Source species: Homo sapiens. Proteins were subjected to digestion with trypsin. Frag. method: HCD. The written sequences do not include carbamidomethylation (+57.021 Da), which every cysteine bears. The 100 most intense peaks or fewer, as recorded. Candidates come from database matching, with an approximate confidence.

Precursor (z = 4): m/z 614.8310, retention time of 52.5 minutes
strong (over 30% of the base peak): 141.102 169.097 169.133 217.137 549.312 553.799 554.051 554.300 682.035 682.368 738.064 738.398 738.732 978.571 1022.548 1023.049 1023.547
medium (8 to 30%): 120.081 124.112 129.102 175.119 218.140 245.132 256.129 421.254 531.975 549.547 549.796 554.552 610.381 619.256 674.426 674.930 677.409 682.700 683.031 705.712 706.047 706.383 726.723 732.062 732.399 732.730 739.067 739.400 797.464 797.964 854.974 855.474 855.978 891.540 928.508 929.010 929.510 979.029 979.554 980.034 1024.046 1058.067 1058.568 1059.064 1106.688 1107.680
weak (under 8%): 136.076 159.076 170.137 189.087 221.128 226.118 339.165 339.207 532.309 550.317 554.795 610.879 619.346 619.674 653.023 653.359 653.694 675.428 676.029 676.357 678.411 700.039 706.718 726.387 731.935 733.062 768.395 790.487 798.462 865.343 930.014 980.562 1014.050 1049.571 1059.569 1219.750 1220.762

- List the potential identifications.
  1. IMPASTFDMDKLKSTLKQFVR, 0.99

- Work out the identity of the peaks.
  immonium F	120.081
internal PA-CO	141.102
internal AS	159.076
internal PA	169.097
y1	175.119
internal ST	189.087
a2	217.137
a2 M+1	218.140
b2	245.132
internal PAS	256.129
y5^2	339.207
y3	421.254
y13^3	531.975
y13^3 M+1	532.309
y4	549.312
y4 M+1	550.317
y19^4	553.799
y19^4 M+1	554.051
y19^4 M+2	554.300
y19^4 M+3	554.552
y10^2	610.381
y10^2 M+1	610.879
y15^3	619.346
y16^3	653.023
y16^3 M+1	653.359
y16^3 M+2	653.694
y11^2	674.426
y11^2 M+1	674.930
y11^2 M+2	675.428
y5	677.409
y5 M+1	678.411
y17^3	682.035
y17^3 M+1	682.368
y17^3 M+2	682.700
y17^3 M+3	683.031
y18^3	705.712
y18^3 M+1	706.047
y18^3 M+2	706.383
y18^3 M+3	706.718
y12^2	731.935
y19^3	738.064
y19^3 M+1	738.398
y19^3 M+2	738.732
y19^3 M+3	739.067
y6	790.487
y13^2	797.464
y13^2 M+1	797.964
y13^2 M+2	798.462
y14^2	854.974
y14^2 M+1	855.474
y14^2 M+2	855.978
y7	891.540
y15^2	928.508
y15^2 M+1	929.010
y15^2 M+2	929.510
y15^2 M+3	930.014
y8	978.571
y16^2	979.029
y17^2	1022.548
y17^2 M+1	1023.049
y17^2 M+2	1023.547
y17^2 M+3	1024.046
y18^2	1058.067
y18^2 M+1	1058.568
y18^2 M+2	1059.064
y18^2 M+3	1059.569
y10	1219.750
y10 M+1	1220.762